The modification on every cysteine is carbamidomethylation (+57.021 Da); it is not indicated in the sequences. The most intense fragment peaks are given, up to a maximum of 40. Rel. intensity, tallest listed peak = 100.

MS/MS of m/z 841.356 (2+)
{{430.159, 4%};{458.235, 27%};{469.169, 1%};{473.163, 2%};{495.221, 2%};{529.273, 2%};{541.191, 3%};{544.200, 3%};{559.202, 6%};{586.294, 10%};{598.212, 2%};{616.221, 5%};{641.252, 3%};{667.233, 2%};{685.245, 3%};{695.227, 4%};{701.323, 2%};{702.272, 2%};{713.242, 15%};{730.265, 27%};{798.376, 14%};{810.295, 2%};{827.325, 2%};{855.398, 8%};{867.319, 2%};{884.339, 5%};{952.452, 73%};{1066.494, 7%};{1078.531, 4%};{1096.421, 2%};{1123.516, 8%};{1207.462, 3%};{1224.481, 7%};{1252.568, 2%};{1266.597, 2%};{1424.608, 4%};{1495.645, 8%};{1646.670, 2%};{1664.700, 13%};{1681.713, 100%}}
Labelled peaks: y4 (458.235), y5 +A (529.273), y6 +G (586.294), y7 +D (701.323), y8 +P (798.376), y9 +G (855.398), y10 +P (952.452), y11 +N (1066.494), y12 +G (1123.516), y13 +E (1252.568), y15 +GD (1424.608), y16 +A (1495.645), b5 (430.159), b6 +E (559.202), b7 +G (616.221), b8 +N (730.265), b9 +P (827.325), b10 +G (884.339), b12 +PD (1096.421), b14 +GA (1224.481), b6-H2O (541.191), b7-H2O (598.212), b8-NH3 (713.242), b9-NH3 (810.295), b10-NH3 (867.319), b14-NH3 (1207.462), a8 (702.272), prec (1681.713), PGPDGA internal (495.221)
Likeliest peptide: GEAGDEGNPGPDGAPGER [high]
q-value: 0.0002
From protein: Collagen alpha-1(VI) chain (COL6A1, P12109)
Position in protein: 407-424
Residues the ladder does not order: G1-E2, G4-D5, P15-R18

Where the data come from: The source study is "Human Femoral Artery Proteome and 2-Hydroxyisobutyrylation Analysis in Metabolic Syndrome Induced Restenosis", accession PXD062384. The sample is from Homo sapiens. Enzyme used for proteolysis: trypsin. Spectrometer: timsTOF Pro. Where isotope peaks gave a fragment's charge, it was converted to its singly charged m/z.